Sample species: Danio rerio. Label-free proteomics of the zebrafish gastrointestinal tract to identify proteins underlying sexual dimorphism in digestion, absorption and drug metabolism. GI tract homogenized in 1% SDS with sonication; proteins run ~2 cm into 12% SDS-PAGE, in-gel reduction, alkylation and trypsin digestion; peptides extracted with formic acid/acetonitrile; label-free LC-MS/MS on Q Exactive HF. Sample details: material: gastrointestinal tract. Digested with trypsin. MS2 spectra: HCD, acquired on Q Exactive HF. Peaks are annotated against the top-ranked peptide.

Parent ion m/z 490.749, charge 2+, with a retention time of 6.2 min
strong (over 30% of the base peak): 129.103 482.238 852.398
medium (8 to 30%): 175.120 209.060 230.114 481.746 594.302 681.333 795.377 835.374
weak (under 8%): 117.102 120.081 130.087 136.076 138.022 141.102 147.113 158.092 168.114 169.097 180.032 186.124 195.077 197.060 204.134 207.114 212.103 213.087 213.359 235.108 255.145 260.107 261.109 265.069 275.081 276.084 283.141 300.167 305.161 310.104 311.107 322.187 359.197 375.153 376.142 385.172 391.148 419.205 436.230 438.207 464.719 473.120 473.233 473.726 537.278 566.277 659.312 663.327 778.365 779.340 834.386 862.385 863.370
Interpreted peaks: y1 = 175.120; y2 = 322.187; y3 = 436.230; y4 = 537.278; y5 = 594.302; y6 = 681.333; y7 = 795.377; y8 = 852.398; b2 = 186.124; b3 = 300.167; b7 = 659.312; y1-NH3 = 158.092; y2-NH3 = 305.161; y3-NH3 = 419.205; y6-H2O = 663.327; y8-H2O = 834.386; y8-NH3 = 835.374; b2-H2O = 168.114; b2-NH3 = 169.097; b3-NH3 = 283.141; parent-H2O^2 = 481.746; parent-NH3^2 = 482.238; F immonium = 120.081
Possible identities:
  KGNSGTNFR [99%]
Modified residues: none | Molecular formula: C40H65N15O14 | Explained intensity: 58% | Cleavages seen: 8 of 8 | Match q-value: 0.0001 | Protein: Methylthioribulose-1-phosphate dehydratase (apip, Q66I75) | Protein positions: 145-153 | Taxon: Danio rerio | Neutral mass: 979.483 Da